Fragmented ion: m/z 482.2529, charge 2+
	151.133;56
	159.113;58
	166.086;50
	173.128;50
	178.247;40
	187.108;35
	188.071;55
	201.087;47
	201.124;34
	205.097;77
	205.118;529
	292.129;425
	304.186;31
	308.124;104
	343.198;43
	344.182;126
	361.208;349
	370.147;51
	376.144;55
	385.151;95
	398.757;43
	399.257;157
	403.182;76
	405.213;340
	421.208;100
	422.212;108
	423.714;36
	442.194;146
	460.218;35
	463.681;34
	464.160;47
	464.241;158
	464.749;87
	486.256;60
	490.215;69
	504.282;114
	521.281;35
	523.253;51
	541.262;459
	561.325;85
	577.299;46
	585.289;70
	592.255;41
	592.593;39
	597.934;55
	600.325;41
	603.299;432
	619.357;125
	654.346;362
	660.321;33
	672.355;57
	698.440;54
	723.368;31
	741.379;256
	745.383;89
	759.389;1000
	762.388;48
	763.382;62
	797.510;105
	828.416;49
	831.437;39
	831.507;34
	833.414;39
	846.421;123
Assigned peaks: 173.128 = a2; 187.108 = y2-H2O; 201.124 = b2; 205.118 = y2; 304.186 = y3; 343.198 = y4-H2O; 361.208 = y4; 403.182 = b4; 490.215 = b5; 561.325 = y6; 585.289 = b6-H2O; 603.299 = b6; 660.321 = b7; 741.379 = b8-H2O; 759.389 = b8; 763.382 = y8; 828.416 = b9-H2O; 846.421 = b9
Rank 1: SLSDSLGVSV
Estimated confidence: very high, 99%
Other possibilities: none
Modifications: none
Error: -0.8 ppm
Bond coverage: 7 of 9
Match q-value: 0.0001
Source protein: Ras and Rab interactor 3 (RIN3, Q8TB24)

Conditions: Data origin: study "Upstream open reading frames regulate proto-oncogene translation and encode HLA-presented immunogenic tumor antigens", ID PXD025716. Species sampled: Homo sapiens. The sample: material: CD34-enriched hematopoietic progenitor cells from mobilized blood; clinical group: benign (no hematological malignancy); extract: HLA class I peptides (W6/32 immunoaffinity); method: nano-LC-MS/MS, Orbitrap Fusion Lumos, CID, positive. Prep note: protease digestion skipped. Fragmentation used: CID.